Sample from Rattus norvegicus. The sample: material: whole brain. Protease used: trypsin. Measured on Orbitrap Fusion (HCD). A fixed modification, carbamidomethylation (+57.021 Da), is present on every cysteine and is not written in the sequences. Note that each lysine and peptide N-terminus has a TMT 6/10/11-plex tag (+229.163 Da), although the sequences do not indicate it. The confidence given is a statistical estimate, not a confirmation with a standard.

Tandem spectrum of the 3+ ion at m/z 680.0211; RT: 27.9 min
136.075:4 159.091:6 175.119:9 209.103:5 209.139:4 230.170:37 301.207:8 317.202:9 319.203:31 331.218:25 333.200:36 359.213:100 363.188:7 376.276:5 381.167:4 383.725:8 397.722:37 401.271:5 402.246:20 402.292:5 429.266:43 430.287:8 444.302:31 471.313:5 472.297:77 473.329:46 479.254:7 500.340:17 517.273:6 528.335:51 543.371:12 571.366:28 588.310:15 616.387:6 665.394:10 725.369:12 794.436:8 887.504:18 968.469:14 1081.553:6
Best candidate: AQVHEYLGWHADNIR
Certainty: 99%
Close rivals: none
Molecular formula: C89[13C]4H137N26[15N]O25
Error: +1.5 ppm
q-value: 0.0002
From protein: Glutathione S-transferase theta-2 (Gstt2, P30713)
Measured neutral mass: 2037.041 Da
Order not fixed by the main ion series: G8-W9, N13-I14
Ion assignments:
136.075 4 imm Y
159.091 6 imm W
175.119 9 y1
209.103 5 int HA
209.139 4 unknown
230.170 37 whole tag
301.207 8 b1
317.202 9 unknown
319.203 31 unknown
331.218 25 unknown
333.200 36 b4(2+)
359.213 100 unknown
363.188 7 y6(2+)
376.276 5 unknown
381.167 4 int GWH
383.725 8 unknown
397.722 37 b5(2+)
401.271 5 a2
402.246 20 y3
402.292 5 unknown
429.266 43 b2
430.287 8 unknown
444.302 31 unknown
471.313 5 unknown
472.297 77 unknown
473.329 46 unknown
479.254 7 b6(2+)
500.340 17 a3
517.273 6 y4
528.335 51 b3
543.371 12 unknown
571.366 28 unknown
588.310 15 y5
616.387 6 unknown
665.394 10 b4
725.369 12 y6
794.436 8 b5
887.504 18 unknown
968.469 14 y8
1081.553 6 y9